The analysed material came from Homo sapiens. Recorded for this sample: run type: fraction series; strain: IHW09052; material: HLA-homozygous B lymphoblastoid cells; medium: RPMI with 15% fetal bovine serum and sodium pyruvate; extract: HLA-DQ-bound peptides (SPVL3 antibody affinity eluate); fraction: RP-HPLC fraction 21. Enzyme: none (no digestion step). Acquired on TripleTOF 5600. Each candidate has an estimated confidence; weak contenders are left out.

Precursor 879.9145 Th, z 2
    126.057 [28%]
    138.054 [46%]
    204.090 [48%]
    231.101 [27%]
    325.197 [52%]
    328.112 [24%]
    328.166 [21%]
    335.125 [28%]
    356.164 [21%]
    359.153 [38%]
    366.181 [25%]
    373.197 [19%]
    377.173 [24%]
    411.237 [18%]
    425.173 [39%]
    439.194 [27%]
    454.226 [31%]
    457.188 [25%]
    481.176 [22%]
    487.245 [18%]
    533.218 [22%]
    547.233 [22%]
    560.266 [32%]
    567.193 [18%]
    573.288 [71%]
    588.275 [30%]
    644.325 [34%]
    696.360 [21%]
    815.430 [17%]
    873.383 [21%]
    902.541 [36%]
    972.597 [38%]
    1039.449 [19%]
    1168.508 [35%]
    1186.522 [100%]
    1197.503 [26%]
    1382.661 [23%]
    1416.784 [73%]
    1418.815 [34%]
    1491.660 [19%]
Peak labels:
mz,ion
231.101,y2-H2O
328.112,internal PDD
359.153,y3-H2O
377.173,y3
573.288,y5
588.275,b5
644.325,y6
1168.508,b12-H2O
1186.522,b12
1382.661,b14
Proposed peptide: FPDDLPGSNTAAPVQET, 90%
Elemental formula: C76H115N19O29
Precursor error: +2.1 ppm
Matched intensity: 32%
Bond coverage: 4 of 16
Taxon: Homo sapiens
Measured neutral mass: 1757.814 Da